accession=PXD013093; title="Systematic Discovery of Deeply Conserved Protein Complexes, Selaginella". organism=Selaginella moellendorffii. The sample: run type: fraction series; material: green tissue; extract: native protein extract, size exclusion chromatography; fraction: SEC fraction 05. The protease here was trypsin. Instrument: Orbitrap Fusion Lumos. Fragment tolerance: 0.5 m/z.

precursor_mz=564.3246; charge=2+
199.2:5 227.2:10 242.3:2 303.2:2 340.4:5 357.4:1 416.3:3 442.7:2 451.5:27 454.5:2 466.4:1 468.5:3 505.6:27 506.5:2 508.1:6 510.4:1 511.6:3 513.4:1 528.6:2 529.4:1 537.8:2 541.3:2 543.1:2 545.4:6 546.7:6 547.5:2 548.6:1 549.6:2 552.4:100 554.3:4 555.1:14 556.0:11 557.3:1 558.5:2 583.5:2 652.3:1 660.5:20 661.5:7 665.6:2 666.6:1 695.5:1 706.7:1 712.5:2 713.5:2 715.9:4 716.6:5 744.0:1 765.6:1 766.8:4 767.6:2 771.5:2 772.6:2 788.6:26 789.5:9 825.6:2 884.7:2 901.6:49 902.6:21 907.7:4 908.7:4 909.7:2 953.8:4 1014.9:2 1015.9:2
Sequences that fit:
- ILLQDEIQR (99%)
PTMs: none
Elemental formula: C49H86N14O16
Error: +0.0 ppm
Explained intensity: 46%
Backbone bonds with an ion: 8 of 8
Observed mass: 1126.635 Da
Order taken from the database: none
What each peak is: 901.6 is y(7); 451.5 is y(7)^2 or b(4)-NH3; 788.6 is y(6); 902.6 is y(7) M+1; 660.5 is y(5); 227.2 is b(2); 789.5 is y(6) M+1; 661.5 is y(5) M+1; 508.1 is y(8)^2; 545.4 is y(4); 340.4 is b(3); 953.8 is b(8); 468.5 is b(4); 416.3 is y(3); 303.2 is y(2); 825.6 is b(7); 771.5 is y(6)-NH3; 583.5 is b(5)